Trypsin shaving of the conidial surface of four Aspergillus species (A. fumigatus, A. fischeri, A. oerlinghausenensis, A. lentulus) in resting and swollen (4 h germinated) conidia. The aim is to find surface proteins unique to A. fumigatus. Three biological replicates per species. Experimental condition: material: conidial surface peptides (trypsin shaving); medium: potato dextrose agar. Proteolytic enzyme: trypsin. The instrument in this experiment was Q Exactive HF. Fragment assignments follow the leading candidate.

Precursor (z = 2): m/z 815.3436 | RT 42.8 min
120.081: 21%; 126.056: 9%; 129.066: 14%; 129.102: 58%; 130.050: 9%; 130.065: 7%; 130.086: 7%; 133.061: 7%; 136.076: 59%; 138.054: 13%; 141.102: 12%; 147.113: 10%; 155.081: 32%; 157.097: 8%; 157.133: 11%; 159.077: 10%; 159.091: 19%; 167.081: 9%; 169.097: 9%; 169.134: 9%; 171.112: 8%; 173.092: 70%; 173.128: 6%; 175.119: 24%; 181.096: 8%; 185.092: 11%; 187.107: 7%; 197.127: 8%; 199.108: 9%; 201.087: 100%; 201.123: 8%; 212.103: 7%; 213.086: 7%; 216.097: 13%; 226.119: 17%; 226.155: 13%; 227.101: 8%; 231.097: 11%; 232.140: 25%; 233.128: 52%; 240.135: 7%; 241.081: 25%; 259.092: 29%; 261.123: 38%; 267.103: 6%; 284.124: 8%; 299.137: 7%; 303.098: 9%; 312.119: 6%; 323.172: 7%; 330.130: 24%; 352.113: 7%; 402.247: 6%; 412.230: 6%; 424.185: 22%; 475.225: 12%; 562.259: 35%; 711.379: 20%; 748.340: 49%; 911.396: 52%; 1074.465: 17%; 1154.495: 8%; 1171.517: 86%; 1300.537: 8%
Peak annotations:
ion	m/z
immonium Y	136.076
immonium W	159.091
a2	173.092
y1	175.119
int(EP-CO)	199.108
b2	201.087
int(EP)	227.101
int(EE-CO)	231.097
y2	232.140
int(PY-CO)	233.128
int(EE-H2O)	241.081
int(EE)	259.092
int(PY)	261.123
b3-H2O	312.119
b3	330.130
int(PYY)	424.185
y4	475.225
y5	562.259
y6	748.340
y7	911.396
y8	1074.465
y9-NH3	1154.495
y9	1171.517
Candidates, best first:
  AEEEPYYWSNEGR (secure, 99%)
Calculated monoisotopic mass: 1628.6743 Da; Explained intensity: 63%; Bond coverage: 10 of 12; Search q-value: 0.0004; Precursor neutral mass: 1628.673 Da